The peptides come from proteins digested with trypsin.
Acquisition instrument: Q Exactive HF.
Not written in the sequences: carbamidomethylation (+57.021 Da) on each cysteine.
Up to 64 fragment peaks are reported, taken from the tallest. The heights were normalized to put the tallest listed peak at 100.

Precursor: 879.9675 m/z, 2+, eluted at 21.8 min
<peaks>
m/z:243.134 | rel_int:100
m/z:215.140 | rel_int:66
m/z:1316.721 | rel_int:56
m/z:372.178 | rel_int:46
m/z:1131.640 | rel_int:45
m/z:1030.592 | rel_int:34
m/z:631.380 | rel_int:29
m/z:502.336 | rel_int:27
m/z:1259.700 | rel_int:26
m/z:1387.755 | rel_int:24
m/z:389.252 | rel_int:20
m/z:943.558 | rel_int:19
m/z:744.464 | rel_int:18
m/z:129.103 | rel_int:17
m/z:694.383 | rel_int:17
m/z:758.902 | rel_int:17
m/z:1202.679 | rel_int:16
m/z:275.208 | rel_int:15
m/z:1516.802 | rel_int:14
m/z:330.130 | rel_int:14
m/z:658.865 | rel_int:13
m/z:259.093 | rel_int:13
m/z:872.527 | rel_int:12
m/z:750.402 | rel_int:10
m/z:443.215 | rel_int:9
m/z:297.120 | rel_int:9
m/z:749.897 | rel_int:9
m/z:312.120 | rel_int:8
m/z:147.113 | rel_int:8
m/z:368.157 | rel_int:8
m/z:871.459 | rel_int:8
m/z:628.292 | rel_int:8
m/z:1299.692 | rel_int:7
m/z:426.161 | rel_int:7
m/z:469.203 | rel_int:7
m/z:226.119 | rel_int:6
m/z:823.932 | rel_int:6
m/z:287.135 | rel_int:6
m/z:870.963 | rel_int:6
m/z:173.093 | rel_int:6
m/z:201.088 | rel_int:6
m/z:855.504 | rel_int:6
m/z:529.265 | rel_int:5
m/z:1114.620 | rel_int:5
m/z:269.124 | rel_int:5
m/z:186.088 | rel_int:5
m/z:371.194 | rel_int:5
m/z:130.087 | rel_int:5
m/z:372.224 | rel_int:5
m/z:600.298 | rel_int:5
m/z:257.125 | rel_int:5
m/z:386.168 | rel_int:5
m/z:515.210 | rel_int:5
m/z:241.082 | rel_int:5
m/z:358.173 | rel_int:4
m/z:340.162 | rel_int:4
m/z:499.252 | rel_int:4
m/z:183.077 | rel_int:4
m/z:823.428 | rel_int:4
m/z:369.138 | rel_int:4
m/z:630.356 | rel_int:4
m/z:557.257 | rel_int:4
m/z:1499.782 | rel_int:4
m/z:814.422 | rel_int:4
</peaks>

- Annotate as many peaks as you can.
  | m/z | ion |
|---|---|
| 147.113 | y1 |
| 275.208 | y2 |
| 389.252 | y3 |
| 502.336 | y4 |
| 631.380 | y5 |
| 744.464 | y6 |
| 872.527 | y7 |
| 943.558 | y8 |
| 1030.592 | y9 |
| 1131.640 | y10 |
| 1202.679 | y11 |
| 1259.700 | y12 |
| 630.356 | y12(2+) |
| 1316.721 | y13 |
| 658.865 | y13(2+) |
| 1387.755 | y14 |
| 694.383 | y14(2+) |
| 1516.802 | y15 |
| 758.902 | y15(2+) |
| 823.428 | y16(2+) |
| 243.134 | b2 |
| 372.178 | b3 |
| 443.215 | b4 |
| 557.257 | b6 |
| 628.292 | b7 |
| 129.103 | y1-18 |
| 130.087 | y1-17 |
| 372.224 | y3-17 |
| 855.504 | y7-17 |
| 1114.620 | y10-17 |
| 1299.692 | y13-17 |
| 1499.782 | y15-17 |
| 749.897 | y15-18(2+) |
| 814.422 | y16-18(2+) |
| 215.140 | a2 |
| 529.265 | a6 |
| 600.298 | a7 |
| 870.963 | precursor-18(2+) |
| 871.459 | precursor-17(2+) |
| 173.093 | AT internal |
| 183.077 | EA-18 internal |
| 186.088 | AGG internal |
| 201.088 | EA internal |
| 241.082 | EE-18 internal |
| 257.125 | AGGA internal |
| 259.093 | EE internal |
| 269.124 | SAQ-18 internal |
| 287.135 | SAQ internal |
| 312.120 | EEA-18 internal |
| 330.130 | EEA internal |
| 371.194 | QIE internal |
| 750.402 | y15-18(2+) isotope |
| 823.932 | y16(2+) isotope |

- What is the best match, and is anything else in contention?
  LEEAGGATSAQIELNKK
How sure: 99%
Next best: none in contention

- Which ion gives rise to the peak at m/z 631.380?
  Ion: y5. m/z: 631.380. Corresponds to the last 5 residues (ELNKK), charge 1+.

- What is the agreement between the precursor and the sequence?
  Computed m/z 879.9652, giving +2.6 ppm error.

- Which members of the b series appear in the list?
  b2, b3, b4, b6 and b7.

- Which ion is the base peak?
  That's b2 at m/z 243.134, in other words the first 2 residues (LE), charge 1+.